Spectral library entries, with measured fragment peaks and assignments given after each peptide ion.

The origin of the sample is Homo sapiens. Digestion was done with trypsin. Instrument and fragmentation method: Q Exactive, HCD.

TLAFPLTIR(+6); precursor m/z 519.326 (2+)
#1 101.07	80
#2 110.07	23
#3 120.08	167 [imm. F]
#4 136.08	141
#5 137.12	21
#6 142.12	23
#7 143.12	43
#8 155.13	21
#9 159.09	40
#10 167.06	34
#11 169.13	21
#12 181.14	94 [y1+]
#13 183.15	28 [int PL-CO]
#14 187.14	999 [a2+]
#15 191.08	56
#16 191.12	48
#17 199.18	22
#18 211.14	36 [int PL]
#19 215.14	525 [b2+]
#20 217.14	22
#21 286.18	250 [b3+]
#22 294.18	21 [int PLT-H2O]
#23 299.06	118
#24 303.21	86 [y5++]
#25 312.19	32 [int PLT]
#26 322.15	25
#27 378.24	22 [y3-NH3+]
#28 395.27	44 [y3+]
#29 508.36	36 [y4+]
#30 540.25	27
#31 571.31	31
#32 572.31	39
#33 588.38	51 [y5-NH3+]
#34 604.41	21
#35 605.41	590 [y5+]
#36 686.34	45
#37 687.34	58
#38 752.48	241 [y6+]
#39 823.51	676 [y7+]
#40 873.42	27
Conf.: very strong

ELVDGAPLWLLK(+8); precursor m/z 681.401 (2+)
#1 102.06	139 [a1+]
#2 104.05	100
#3 120.08	136
#4 137.12	92 [y1-H2O+]
#5 155.13	202 [y1+]
#6 197.13	202
#7 199.18	171 [int LL-CO]
#8 215.10	74 [int VD]
#9 215.14	999 [a2+]
#10 225.12	156 [b2-H2O+]
#11 227.18	90 [int LL]
#12 243.13	586 [b2+]
#13 244.09	72 [int DGA]
#14 268.21	114 [y2+]
#15 272.12	120 [int VDG]
#16 324.19	79 [b3-H2O+]
#17 381.30	119 [y3+]
#18 397.22	147 [int PLW]
#19 449.23	77
#20 510.31	153 [int PLWL]
#21 520.28	153
#22 527.31	310
#23 567.37	142 [y4+]
#24 633.37	86
#25 640.39	105
#26 667.33	65
#27 711.42	70
#28 753.39	74
#29 777.51	399 [y6+]
#30 849.44	77
#31 896.41	108
#32 905.57	165 [y8+]
#33 918.47	163
#34 936.48	183
#35 995.48	94
#36 1020.60	370 [y9+]
#37 1049.54	85
#38 1119.67	144 [y10+]
#39 1120.67	162 [y10+ isotope]
#40 1121.65	73
Conf.: very strong